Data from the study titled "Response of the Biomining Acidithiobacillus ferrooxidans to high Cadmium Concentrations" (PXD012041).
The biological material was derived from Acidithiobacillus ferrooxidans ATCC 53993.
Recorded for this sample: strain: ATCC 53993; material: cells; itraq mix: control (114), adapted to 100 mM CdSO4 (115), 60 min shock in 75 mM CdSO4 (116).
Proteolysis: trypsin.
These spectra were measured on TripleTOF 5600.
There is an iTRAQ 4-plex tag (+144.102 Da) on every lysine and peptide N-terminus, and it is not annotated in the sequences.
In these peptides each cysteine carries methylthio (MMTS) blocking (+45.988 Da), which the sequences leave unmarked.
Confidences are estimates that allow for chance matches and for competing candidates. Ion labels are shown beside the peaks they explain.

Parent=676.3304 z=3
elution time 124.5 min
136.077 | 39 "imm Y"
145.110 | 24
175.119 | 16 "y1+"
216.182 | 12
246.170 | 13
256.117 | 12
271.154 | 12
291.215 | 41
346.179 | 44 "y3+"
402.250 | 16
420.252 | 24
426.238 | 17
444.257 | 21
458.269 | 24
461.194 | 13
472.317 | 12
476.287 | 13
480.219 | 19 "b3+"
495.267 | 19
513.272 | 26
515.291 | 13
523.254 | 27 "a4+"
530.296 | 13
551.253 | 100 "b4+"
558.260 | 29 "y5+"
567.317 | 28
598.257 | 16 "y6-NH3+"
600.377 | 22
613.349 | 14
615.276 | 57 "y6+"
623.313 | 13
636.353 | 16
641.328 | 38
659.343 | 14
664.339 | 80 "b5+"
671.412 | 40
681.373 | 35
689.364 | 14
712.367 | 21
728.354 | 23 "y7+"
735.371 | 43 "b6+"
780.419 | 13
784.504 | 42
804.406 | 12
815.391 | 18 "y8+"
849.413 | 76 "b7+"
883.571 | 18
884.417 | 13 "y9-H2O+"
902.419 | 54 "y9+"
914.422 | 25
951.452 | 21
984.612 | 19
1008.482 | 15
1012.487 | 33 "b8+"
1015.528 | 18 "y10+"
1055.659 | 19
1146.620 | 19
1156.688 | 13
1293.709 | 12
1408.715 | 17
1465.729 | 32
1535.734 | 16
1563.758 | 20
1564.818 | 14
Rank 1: YDGAIANYLSSLGPDGNR - 0.99
Error: -9.1 ppm | Matched intensity: 44% | Bond coverage: 13 of 17 | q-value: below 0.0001 | Protein: Bifunctional purine biosynthesis protein PurH (purH, B5EL42) | Location: 185-202 | Organism: Acidithiobacillus ferrooxidans | Observed mass: 2025.969 Da | Residues whose order the peaks leave open: Y1-G3, P14-D15, G16-N17